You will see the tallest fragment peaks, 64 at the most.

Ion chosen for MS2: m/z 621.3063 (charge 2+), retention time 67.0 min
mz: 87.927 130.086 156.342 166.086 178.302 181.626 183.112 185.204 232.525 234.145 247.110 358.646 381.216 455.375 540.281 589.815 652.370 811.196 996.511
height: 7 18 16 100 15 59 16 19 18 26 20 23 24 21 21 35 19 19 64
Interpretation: VM[+15.9949]EDVSAIFSK
Chance of being right: 90%
Modifications: oxidation on M2
Calculated mass: 1240.6009 Da
Mass error: -2.3 ppm
Bond coverage: 4 of 10
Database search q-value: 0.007
Precursor neutral mass: 1240.598 Da
Ion assignments:
234.145 y2
381.216 y3
652.370 y6
247.110 b2
130.086 y1-NH3
183.112 b2-CH4SO

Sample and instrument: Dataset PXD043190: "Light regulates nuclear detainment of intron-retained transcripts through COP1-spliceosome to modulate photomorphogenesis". Sample source (organism): Arabidopsis thaliana. Recorded for this sample: genotype: DCS3 overexpression (HA tag); treatment: immunoprecipitation bait DCS3 (HA tag). Cleaved with trypsin. Fragmentation by HCD; spectra measured on Orbitrap Fusion.